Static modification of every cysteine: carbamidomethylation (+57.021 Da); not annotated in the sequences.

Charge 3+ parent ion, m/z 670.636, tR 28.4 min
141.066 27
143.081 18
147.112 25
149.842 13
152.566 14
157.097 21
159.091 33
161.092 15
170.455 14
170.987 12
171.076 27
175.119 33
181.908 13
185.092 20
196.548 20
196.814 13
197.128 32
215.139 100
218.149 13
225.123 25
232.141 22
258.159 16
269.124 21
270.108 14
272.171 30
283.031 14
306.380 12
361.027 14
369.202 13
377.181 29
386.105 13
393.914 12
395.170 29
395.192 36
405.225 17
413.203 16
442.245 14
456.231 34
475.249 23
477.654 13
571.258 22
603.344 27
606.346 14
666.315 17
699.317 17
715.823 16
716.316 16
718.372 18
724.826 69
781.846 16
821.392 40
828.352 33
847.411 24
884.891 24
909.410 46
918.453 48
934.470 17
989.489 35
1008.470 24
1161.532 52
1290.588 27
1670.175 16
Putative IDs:
#1 ELSTMGTEGDAAEDKGEAAK [0.99]
Modifications: none
Elemental formula: C80H132N22O36S
Share of listed intensity explained: 36%
Bonds covered: 11 of 19
From protein: Caveolae associated protein 1b (CAVIN1, A0A671V3P7)
Location: 45-64
Species: Sparus aurata
Order not fixed by the main ion series: E1-M5, G6-T7, G9-D10, G16-A18
Interpreted peaks: {"y1": 147.112, "a2": 215.139, "y2": 218.149, "b2-H2O": 225.123, "b4-H2O": 413.203, "y5": 475.249, "y6": 603.344, "y15-H2O^2+": 715.823, "y15-NH3^2+": 716.316, "y7": 718.372, "y15^2+": 724.826, "y8": 847.411, "y9": 918.453, "y10": 989.489, "y12": 1161.532, "y13": 1290.588}
Apparently also in the isolation window: EPWVEQDSHGR (2+), giving y1 175.119, y2 232.141, y4 456.231, y5 571.258, y6 699.317, y7 828.352

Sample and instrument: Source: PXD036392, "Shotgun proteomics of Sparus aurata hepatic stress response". The sample is from Sparus aurata. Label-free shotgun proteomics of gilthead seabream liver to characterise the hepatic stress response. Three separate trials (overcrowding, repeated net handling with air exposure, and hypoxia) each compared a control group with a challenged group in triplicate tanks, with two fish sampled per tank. The sample was digested using trypsin. The instrument used was Q Exactive.